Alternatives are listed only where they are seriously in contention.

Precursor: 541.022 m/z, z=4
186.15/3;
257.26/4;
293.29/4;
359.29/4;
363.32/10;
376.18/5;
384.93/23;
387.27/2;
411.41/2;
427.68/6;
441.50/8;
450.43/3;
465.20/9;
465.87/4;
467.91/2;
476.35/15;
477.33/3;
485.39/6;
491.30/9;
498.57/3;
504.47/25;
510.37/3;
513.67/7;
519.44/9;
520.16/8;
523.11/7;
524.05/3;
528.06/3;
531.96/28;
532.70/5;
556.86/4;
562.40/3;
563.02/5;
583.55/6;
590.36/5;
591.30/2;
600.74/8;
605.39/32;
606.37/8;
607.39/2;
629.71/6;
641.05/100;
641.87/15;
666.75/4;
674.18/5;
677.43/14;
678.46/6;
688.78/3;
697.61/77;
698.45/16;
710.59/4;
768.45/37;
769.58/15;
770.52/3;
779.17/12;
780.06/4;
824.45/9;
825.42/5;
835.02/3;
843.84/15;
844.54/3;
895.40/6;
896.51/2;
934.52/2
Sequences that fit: {"NKIEPGKPGDEDLYELSEK": 0.99}
Monoisotopic mass: 2160.0586 Da
Explained intensity: 52%
Backbone bonds with an ion: 7 of 18
Observed mass: 2160.059 Da
Stretches of unproven order: N1-E4, P5-E11, S17-K19
Fragment ions: 363.32 -> y3; 476.35 -> y4; 605.39 -> y5; 768.45 -> y6; 485.39 -> b4; 583.55 -> b11^2; 641.05 -> b12^2; 697.61 -> b13^2; 779.17 -> b14^2; 843.84 -> b15^2; 600.74 -> b16^3; 477.33 -> y4 M+1; 606.37 -> y5 M+1; 769.58 -> y6 M+1

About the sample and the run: Species listed for the study: Bathymodiolus thermophilus and Bathymodiolus azoricus. Sample conditions: material: gill tissue. Protease: trypsin. The fragment scans are low resolution (about ±0.5 m/z).